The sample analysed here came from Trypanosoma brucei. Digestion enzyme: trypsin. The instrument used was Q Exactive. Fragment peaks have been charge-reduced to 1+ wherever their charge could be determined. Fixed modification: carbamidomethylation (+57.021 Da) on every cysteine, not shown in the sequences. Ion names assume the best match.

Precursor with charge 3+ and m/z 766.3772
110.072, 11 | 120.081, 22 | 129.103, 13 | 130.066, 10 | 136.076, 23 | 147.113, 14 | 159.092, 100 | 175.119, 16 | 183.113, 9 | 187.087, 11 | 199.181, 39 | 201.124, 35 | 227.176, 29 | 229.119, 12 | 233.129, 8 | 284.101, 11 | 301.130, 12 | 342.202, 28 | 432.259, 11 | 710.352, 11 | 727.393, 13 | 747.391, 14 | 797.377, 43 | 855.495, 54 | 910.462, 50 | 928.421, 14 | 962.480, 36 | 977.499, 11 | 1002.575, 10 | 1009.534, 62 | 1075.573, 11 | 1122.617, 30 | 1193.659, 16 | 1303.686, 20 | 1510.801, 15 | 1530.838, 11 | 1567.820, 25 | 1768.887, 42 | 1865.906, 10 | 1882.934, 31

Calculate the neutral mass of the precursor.
A neutral mass of 2296.110 Da follows from (m/z − 1.00728) × 3.

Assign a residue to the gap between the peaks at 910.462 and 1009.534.
Difference 99.072, in line with valine (V) (residue mass 99.068).

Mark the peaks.
175.119 y1, 432.259 y3, 710.352 y5, 797.377 y6, 910.462 y7, 1009.534 y8, 1122.617 y9, 1193.659 y10, 727.393 y12^2+, 1510.801 y13, 1567.820 y14, 1768.887 y17, 1882.934 y18, 229.119 b2, 1865.906 b18, 747.391 y13-NH3^2+, 201.124 a2, 301.130 int(WN), 136.076 Imm-Y, 159.092 Imm-W

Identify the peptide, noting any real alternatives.
EVWNGGSGGPYAIVLSYDKER [secure, 99%]